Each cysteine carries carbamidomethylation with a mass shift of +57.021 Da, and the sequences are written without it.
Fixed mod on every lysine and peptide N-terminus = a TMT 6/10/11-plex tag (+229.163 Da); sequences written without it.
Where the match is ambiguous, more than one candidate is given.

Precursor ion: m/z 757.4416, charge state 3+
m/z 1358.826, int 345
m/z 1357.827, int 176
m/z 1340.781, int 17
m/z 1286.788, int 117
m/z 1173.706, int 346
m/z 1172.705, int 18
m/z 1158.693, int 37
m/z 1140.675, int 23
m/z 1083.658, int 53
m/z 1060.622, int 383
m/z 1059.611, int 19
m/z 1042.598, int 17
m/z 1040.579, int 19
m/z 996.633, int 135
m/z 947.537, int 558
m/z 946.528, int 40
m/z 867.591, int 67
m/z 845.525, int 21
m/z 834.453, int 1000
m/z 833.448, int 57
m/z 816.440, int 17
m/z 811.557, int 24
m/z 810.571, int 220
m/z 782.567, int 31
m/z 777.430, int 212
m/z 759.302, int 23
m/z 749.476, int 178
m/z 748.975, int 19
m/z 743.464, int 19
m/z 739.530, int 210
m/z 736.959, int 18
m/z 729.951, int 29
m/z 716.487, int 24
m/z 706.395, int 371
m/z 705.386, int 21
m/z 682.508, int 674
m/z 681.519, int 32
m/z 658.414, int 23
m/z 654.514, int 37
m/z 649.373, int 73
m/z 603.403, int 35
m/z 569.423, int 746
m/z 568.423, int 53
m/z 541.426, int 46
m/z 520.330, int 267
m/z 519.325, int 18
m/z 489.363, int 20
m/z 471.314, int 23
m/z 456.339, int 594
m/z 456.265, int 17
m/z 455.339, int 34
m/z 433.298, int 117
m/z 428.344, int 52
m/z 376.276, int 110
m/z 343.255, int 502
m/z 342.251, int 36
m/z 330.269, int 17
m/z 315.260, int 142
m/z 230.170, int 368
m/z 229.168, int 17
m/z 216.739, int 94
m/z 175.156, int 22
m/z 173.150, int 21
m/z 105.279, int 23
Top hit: IQPLETEQSGLELNLK
P(correct): 90%
Mods: only the fixed ones
Calculated mass: 2269.2935 Da
Precursor mass error: +4.2 ppm
Matched intensity: 14%
Protein match: Cytoplasmic dynein 2 heavy chain 1 (Dync2h1, Q9JJ79)
Protein positions: 3105-3120
Identified fragments: 230.170 is whole tag | 315.260 is a1 | 343.255 is b1 | 376.276 is y1 | 471.314 is b2 | 489.363 is y2 | 603.403 is y3 | 716.487 is y4 | 845.525 is y5 | 1040.579 is b7

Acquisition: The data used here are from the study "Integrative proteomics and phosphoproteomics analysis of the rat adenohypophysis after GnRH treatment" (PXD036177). This sample is of Rattus norvegicus origin. Experimental condition: material: adenohypophysis; multiplexed conditions: negative control and GnRH (gonadorelin) treated. The proteins were cleaved with trypsin. Precursors were fragmented using HCD; instrument: Q Exactive HF.